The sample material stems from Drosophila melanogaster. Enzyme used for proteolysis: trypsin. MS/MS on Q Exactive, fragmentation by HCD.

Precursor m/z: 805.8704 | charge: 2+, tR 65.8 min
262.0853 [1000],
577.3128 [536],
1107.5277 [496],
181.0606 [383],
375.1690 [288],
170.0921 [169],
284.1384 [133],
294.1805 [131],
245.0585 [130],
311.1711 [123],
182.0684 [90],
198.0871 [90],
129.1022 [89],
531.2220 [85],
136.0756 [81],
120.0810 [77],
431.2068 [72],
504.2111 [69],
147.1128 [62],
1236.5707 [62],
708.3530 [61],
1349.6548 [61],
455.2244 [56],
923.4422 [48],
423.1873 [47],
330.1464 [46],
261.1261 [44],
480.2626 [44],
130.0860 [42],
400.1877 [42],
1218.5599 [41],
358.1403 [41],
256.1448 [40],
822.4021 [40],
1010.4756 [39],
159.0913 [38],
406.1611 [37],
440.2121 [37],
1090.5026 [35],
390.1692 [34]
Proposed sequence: NM[Oxidation]LEPSTNMPWFK, confident, 99%
Modified residues: oxidation on M2
Formula: C72H107N17O21S2
Calculated mass: 1609.7269 Da
Precursor error: -0.4 ppm
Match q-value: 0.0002
Specificity: one end was not made by the enzyme
Stretches of unproven order: N1-M2
Peak labels:
- y1, 147.1128
- y2, 294.1805
- y3, 480.2626
- y4, 577.3128
- y5, 708.3530
- y6, 822.4021
- y7, 923.4422
- y8, 1010.4756
- y9, 1107.5277
- y10, 1236.5707
- y11, 1349.6548
- b2, 262.0853
- b3, 375.1690
- b4, 504.2111
- y1-H2O, 129.1022
- y1-NH3, 130.0860
- y9-NH3, 1090.5026
- y10-H2O, 1218.5599
- b2-CH4SO, 198.0871
- b2-NH3, 245.0585
- b3-CH4SO, 311.1711
- b3-NH3, 358.1403
- b4-CH4SO, 440.2121
- internal PW-CO, 256.1448
- internal M[Oxidation]L, 261.1261
- internal PW, 284.1384
- internal M[Oxidation]LE, 390.1692
- internal PWF, 431.2068
- internal PSTNM, 531.2220
- imm(F), 120.0810
- imm(W), 159.0913